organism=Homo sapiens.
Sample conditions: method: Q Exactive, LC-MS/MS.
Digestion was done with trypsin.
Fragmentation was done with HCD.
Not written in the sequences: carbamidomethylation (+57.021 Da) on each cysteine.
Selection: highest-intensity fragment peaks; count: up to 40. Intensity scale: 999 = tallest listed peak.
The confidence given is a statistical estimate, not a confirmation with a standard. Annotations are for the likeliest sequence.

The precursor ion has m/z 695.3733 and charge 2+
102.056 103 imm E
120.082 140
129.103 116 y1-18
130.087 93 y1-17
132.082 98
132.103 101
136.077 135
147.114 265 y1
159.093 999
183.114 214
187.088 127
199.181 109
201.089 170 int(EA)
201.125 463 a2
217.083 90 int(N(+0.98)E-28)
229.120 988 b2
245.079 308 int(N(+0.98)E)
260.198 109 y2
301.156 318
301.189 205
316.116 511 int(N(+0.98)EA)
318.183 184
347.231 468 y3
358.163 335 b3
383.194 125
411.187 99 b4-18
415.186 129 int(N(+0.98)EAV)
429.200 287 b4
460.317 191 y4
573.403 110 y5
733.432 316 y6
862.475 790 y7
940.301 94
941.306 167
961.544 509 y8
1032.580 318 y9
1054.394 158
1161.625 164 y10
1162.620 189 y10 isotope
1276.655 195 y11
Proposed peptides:
1) IN(+0.98)EAVECLLSLK, probability 99%
Molecular formula: C60H104N14O21S
Calculated mass: 1388.7221 Da
Mass error: +7.1 ppm
Share of listed intensity explained: 70%
Protein: Bifunctional glutamate/proline--tRNA ligase (EPRS1, P07814)
Position in protein: 850-861
Residues whose order the peaks leave open: none